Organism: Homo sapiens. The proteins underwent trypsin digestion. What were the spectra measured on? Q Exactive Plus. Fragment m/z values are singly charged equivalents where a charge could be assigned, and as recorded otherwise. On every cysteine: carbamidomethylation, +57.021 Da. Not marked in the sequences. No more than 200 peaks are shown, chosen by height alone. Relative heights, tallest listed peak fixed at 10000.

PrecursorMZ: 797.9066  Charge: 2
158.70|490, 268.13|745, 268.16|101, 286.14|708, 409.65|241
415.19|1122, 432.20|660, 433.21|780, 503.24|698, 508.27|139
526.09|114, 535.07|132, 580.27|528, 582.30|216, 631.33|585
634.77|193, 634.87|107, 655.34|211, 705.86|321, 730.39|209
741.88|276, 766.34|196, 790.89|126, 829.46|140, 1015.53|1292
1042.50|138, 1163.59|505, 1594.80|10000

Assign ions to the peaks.
268.13 → b3-H2O
286.14 → b3
415.19 → b4-H2O
432.20 → y3
433.21 → b4
503.24 → y4
508.27 → y9++
580.27 → b5
582.30 → b11++
631.33 → y5
655.34 → y11++
705.86 → y12++
730.39 → y6
766.34 → b7
829.46 → y7
1015.53 → y9
1163.59 → b11
1594.80 → p

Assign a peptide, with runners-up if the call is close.
  (+42.01)-AATFFGEVVKAPCR, probability 0.99

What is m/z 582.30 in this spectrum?
m/z 582.30 is assigned as b11++, that is, the first 11 residues (AATFFGEVVKA), charge 2+.

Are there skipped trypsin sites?
Uncut after K10; total 1.

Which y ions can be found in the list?
y3, y4, y5, y6, y7, y9, y11 and y12.